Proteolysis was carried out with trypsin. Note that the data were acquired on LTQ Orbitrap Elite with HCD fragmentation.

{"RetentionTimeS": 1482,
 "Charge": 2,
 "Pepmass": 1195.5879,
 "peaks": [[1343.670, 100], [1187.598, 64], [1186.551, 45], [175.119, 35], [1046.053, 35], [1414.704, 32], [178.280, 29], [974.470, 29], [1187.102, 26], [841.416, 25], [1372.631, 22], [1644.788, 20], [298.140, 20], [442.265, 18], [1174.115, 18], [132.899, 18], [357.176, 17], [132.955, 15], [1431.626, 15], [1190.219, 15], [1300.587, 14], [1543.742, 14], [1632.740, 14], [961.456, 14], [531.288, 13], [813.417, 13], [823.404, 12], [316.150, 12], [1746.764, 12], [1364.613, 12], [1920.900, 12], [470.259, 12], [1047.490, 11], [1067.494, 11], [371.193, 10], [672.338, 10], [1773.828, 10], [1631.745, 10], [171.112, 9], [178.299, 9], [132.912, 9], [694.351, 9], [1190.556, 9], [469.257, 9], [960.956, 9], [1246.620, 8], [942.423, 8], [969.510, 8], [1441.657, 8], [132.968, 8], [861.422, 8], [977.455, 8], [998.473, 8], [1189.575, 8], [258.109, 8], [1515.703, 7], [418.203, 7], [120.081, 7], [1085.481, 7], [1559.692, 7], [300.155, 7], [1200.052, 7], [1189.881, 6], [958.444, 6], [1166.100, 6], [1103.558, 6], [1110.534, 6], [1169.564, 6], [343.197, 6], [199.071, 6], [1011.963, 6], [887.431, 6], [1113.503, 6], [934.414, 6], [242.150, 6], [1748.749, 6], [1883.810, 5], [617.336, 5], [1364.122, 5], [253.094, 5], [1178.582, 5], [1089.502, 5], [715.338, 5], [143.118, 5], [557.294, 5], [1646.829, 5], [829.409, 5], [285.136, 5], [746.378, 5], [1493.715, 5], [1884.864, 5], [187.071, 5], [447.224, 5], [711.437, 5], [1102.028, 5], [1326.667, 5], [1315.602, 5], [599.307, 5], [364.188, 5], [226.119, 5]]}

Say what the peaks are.
y1 +R = 175.12; y3 +QD = 418.20; y4 +L = 531.29; y5 +Y = 694.35; y6 +F = 841.42; y7 +K = 969.51; y10 +GGY = 1246.62; y11 +P = 1343.67; y11²⁺ = 672.34; y12 +A = 1414.70; y13 +E = 1543.74; y14 +T = 1644.79; y15 +E = 1773.83; y15²⁺ = 887.43; y16 +F = 1920.90; y16²⁺ = 960.96; y19²⁺ +EGI = 1110.53; b2 +VA = 171.11; b3 +E = 300.16; b4 +G = 357.18; b5 +I = 470.26; b6 +F = 617.34; b7 +E = 746.38; b10 +TEA = 1047.49; y6-H2O = 823.40; y19-NH3²⁺ = 1102.03; b6-H2O = 599.31; b8-H2O = 829.41; b9-H2O = 958.44; a2 = 143.12; a5 = 442.27; int(APG) = 226.12; int(AEG) = 258.11; int(EAP) = 298.14; int(AEGI) = 371.19; int(EGIF) = 447.22; immonium F = 120.08; y16²⁺ 13C = 961.46

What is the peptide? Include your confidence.
VAEGIFETEAPGGYKFYLQDR, high
Likely interfering peptide: ESVLQFHPQANIEAHHDSIMNPDYNVEFFR (3+, m/z 1195.56): b3 = 316.15; y3 = 469.26; b5 = 557.29; y7 = 974.47; y8 = 1089.50; y9 = 1186.55; y10 = 1300.59; y11 = 1431.63; y13 = 1631.75; y14 = 1746.76